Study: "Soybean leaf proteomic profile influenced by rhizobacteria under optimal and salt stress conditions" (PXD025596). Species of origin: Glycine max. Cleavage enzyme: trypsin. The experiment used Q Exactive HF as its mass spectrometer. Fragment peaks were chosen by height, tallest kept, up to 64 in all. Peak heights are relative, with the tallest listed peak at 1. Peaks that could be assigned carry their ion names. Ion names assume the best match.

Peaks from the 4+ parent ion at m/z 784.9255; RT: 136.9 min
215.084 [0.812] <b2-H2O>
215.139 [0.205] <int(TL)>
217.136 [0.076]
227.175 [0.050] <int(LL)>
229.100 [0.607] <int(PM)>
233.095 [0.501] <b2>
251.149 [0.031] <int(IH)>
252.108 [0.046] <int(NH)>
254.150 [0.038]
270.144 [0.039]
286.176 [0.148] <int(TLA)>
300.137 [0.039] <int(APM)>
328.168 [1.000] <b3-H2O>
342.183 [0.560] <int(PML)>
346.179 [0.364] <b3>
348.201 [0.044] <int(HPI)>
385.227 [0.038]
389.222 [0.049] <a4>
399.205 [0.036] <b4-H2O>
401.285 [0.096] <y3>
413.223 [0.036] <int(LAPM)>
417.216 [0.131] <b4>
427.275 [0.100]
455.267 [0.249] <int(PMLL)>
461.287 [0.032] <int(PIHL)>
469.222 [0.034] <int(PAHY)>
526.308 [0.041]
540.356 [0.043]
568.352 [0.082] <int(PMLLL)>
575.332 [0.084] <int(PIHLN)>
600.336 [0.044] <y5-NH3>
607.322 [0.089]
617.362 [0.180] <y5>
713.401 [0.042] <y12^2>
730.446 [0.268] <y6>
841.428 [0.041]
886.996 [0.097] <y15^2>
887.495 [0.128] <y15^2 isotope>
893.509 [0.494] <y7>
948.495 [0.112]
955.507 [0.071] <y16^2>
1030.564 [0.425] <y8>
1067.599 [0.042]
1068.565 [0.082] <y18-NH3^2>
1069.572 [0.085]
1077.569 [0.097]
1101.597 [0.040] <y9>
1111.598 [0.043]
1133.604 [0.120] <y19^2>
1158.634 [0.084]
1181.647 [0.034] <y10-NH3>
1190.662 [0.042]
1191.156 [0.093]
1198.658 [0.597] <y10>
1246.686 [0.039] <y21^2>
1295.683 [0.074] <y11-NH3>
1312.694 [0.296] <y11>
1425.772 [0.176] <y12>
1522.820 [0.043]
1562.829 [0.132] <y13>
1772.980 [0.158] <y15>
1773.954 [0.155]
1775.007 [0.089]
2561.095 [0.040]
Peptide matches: {"MTLAPMLLLENHPIHLNPAHYISEIIR": 0.99}
Elemental formula: C143H230N38O37S2; Calculated mass: 3135.6726 Da; Intensity explained: 86%; Order not shown by the fragments: M1-T2, P5-M6, L9-N11, P13-I14, S23-E24, I25-R27